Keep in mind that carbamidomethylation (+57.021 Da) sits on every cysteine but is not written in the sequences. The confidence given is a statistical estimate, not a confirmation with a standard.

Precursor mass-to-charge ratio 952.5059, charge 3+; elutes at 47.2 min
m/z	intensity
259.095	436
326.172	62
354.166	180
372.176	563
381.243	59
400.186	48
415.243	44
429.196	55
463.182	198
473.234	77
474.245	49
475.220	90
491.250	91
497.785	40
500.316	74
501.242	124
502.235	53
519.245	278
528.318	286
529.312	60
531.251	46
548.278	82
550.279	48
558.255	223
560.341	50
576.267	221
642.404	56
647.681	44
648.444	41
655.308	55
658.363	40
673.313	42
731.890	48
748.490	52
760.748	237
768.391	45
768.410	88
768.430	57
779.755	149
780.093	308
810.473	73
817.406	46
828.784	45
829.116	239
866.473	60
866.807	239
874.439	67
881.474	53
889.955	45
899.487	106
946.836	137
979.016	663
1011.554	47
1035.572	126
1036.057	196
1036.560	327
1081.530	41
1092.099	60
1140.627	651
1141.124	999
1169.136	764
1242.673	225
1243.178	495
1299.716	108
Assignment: EEIFGPILPILTYETEAEIHNVISK
Conf.: 90%
PTMs: none
Elemental formula: C132H207N29O41
Error: -1.6 ppm
Backbone bonds with an ion: 8 of 24
Neutral mass: 2854.496 Da
Residues the ladder does not order: P9-L11, T12-H20, N21-K25
Ion assignments: 259.095 is b2; 354.166 is b3-18; 372.176 is b3; 491.250 is a4; 519.245 is b4; 558.255 is b5-18; 560.341 is y5; 576.267 is b5; 655.308 is b6-18; 673.313 is b6; 768.391 is b7-18; 817.406 is y14(2+); 828.784 is y22(3+); 866.473 is y23(3+); 881.474 is b8-18; 899.487 is b8; 946.836 is precursor-17(3+); 979.016 is y17(2+); 1092.099 is y19(2+); 1140.627 is y20(2+); 1141.124 is y20(2+) M+1; 1169.136 is y21(2+); 1242.673 is y22(2+); 1243.178 is y22(2+) M+1

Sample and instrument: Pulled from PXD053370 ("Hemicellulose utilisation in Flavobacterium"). The sample material stems from Flavobacterium sp. F52. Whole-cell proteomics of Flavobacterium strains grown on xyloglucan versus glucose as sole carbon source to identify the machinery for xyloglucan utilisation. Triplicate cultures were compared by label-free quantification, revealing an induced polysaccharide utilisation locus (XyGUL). Sample conditions: strain: DSM2064 (UW101); material: whole cells; medium: minimal A medium with xyloglucan. Digested with trypsin. The instrument used was Orbitrap Fusion.